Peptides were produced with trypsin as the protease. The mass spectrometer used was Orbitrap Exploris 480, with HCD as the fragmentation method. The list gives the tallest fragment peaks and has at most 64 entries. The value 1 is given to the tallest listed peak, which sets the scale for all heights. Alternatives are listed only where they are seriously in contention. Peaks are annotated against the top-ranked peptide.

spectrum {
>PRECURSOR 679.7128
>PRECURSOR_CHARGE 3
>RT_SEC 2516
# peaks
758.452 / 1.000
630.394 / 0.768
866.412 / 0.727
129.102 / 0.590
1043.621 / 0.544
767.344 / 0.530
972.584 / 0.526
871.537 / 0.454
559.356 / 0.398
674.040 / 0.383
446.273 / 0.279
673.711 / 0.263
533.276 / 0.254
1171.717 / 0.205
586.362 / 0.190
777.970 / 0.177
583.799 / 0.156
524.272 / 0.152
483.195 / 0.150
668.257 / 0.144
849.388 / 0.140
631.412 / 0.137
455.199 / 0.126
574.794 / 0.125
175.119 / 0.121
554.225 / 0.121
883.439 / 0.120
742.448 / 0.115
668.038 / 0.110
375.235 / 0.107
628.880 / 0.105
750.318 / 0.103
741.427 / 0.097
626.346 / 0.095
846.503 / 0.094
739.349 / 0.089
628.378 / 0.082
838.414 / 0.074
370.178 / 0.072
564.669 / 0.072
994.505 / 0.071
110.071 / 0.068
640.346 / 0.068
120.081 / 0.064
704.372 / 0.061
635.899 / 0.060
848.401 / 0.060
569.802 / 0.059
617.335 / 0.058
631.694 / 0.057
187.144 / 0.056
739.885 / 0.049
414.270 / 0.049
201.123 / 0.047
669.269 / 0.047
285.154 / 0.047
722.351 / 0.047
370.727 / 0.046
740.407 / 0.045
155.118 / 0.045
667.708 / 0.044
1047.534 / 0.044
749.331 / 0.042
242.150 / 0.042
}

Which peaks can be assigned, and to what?
  175.119 y1 +R
  375.235 y3 +SL
  446.273 y4 +A
  559.356 y5 +L
  630.394 y6 +A
  758.452 y7 +Q
  871.537 y8 +L
  972.584 y9 +T
  1043.621 y10 +A
  1171.717 y11 +K
  586.362 y11^2
  635.899 y12^2 +V
  742.448 y14^2 +NV
  777.970 y15^2 +A
  846.503 y16^2 +H
  631.694 y18^3 +SN
  483.195 b5
  767.344 b8 +ANV
  866.412 b9 +V
  994.505 b10 +K
  533.276 b11^2 +A
  583.799 b12^2 +T
  640.346 b13^2 +L
  704.372 b14^2 +Q
  739.885 b15^2 +A
  741.427 y7-NH3
  370.727 y7-H2O^2
  749.331 b8-H2O
  750.318 b8-NH3
  848.401 b9-H2O
  849.388 b9-NH3
  1047.534 b11-H2O
  524.272 b11-H2O^2
  574.794 b12-H2O^2
  455.199 a5
  739.349 a8
  838.414 a9
  673.711 p-H2O^3
  674.040 p-NH3^3
  201.123 int(SL)
  242.150 int(LQ)
  285.154 int(ANV)
  414.270 int(KATL)
  110.071 immonium H

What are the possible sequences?
GSSNHANVVKATLQALASLR - very high